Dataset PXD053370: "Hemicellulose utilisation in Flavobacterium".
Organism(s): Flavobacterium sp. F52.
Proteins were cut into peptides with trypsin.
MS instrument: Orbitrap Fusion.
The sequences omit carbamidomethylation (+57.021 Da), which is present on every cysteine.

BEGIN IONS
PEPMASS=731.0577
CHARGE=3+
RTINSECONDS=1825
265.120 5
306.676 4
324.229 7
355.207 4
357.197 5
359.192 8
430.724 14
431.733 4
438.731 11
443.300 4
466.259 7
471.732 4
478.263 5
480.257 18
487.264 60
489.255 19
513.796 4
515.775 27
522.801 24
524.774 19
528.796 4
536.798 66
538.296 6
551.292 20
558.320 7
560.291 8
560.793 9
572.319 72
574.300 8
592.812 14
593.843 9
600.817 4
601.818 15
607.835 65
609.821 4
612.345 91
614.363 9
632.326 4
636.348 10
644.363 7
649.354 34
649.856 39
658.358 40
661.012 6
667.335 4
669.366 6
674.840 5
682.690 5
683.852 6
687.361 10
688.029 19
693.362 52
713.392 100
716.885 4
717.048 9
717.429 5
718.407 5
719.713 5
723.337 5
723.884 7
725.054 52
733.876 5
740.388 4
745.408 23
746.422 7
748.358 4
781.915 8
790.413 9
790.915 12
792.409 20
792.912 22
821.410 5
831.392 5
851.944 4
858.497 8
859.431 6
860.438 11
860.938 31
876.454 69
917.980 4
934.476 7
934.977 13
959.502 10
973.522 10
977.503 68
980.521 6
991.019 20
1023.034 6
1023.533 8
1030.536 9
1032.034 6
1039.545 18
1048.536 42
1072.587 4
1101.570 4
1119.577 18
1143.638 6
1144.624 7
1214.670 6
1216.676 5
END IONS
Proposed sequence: LPLFHHLDVAATYTPRPDK
Chance of being right: 0.99
Modified residues: none; Formula: C102H155N27O27; Calculated mass: 2190.1586 Da; Matched intensity: 78%; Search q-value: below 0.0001; Residues whose order the peaks leave open: P15-R16, P17-D18
Peak labels: 265.120 int(TY) | 306.676 y5²⁺ | 324.229 b3 | 355.207 int(TPR) | 357.197 y6²⁺ | 359.192 y3 | 438.731 y7²⁺ | 478.263 b8-H2O²⁺ | 487.264 b8²⁺ | 489.255 y8²⁺ | 524.774 y9²⁺ | 536.798 b9²⁺ | 551.292 y10-H2O²⁺ | 560.291 y10²⁺ | 560.793 y10²⁺ iso1 | 572.319 b10²⁺ | 600.817 y11-H2O²⁺ | 607.835 b11²⁺ | 609.821 y11²⁺ | 612.345 y5 | 632.326 int(PLFHH) | 649.354 b12-H2O²⁺ | 649.856 b12-H2O²⁺ iso1 | 658.358 b12²⁺ | 661.012 y17³⁺ | 667.335 y12²⁺ | 693.362 y18³⁺ | 713.392 y6 | 723.884 y13²⁺ | 725.054 parent-H2O³⁺ | 745.408 b6 | 790.413 b14²⁺ | 790.915 b14²⁺ iso1 | 792.409 y14²⁺ | 792.912 y14²⁺ iso1 | 851.944 y15-H2O²⁺ | 858.497 b7 | 859.431 y7-NH3 | 860.938 y15²⁺ | 876.454 y7 | 934.476 y16²⁺ | 934.977 y16²⁺ iso1 | 959.502 y8-H2O | 973.522 b8 | 977.503 y8 | 991.019 y17²⁺ | 1023.034 b18²⁺ | 1023.533 b18²⁺ iso1 | 1030.536 y9-H2O | 1039.545 y18²⁺ | 1048.536 y9 | 1072.587 b9 | 1101.570 y10-H2O | 1119.577 y10 | 1143.638 b10 | 1214.670 b11